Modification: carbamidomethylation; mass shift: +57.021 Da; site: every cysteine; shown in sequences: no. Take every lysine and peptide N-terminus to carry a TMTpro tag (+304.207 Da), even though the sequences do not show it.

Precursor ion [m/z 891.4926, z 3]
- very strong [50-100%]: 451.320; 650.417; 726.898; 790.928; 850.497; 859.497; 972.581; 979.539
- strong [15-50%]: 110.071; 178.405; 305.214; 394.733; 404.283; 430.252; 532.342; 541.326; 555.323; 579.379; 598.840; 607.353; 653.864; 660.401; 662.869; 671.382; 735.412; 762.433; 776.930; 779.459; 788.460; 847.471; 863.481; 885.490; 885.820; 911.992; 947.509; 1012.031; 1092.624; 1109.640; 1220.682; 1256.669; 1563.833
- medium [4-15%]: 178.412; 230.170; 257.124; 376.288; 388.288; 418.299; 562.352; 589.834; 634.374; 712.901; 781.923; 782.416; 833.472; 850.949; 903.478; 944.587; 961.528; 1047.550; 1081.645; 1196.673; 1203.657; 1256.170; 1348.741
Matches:
* VQQQALHSQQQLEAEAQK (confident)
PTMs: only the fixed ones; Calculated monoisotopic mass: 2671.4539 Da; Cleavages seen: 17 of 17; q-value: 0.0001; Taxon: Homo sapiens; Residues the ladder does not order: none
Matched peaks:
110.071  imm H
257.124  internal-QQ
305.214  cleaved tag
376.288  a1
404.283  b1
451.320  y1
532.342  b2
555.323  b7++
562.352  y2-NH3
579.379  y2
589.834  b8-H2O++
598.840  b8++
650.417  y3
653.864  b9-H2O++
660.401  b3
662.869  b9++
726.898  b10++
762.433  y4-NH3
779.459  y4
781.923  b11-H2O++
782.416  y11++
788.460  b4
790.928  b11++
833.472  y5-NH3
847.471  b12++
850.497  y5
850.949  y12++
859.497  b5
885.490  parent-H2O+++
885.820  parent-NH3+++
903.478  b13-NH3++
911.992  b13++
944.587  a6
947.509  b14++
961.528  y6-H2O
972.581  b6
979.539  y6
1012.031  b15++
1047.550  b16++
1081.645  a7
1092.624  y7
1109.640  b7
1196.673  b8
1203.657  y8-NH3
1220.682  y8
1348.741  y9
1563.833  y11

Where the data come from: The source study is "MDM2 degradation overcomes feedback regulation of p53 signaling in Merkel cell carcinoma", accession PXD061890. Sample organism: Homo sapiens. The study tests whether degrading MDM2 (KTX-049, KT-253) activates p53 more potently than inhibiting it (DS-3032) in Merkel cell carcinoma. In this dataset, virus-positive MCC cell lines MKL-1 and WaGa were treated in triplicate with DMSO, KTX-049 or DS-3032 for 1 or 24 h. Their proteomes were profiled by TMT multiplexing, with each run being one fraction of a cell-line plex. The digestion used trypsin. The peptide ions were fragmented by HCD; the mass spectrometer was Orbitrap Fusion Lumos.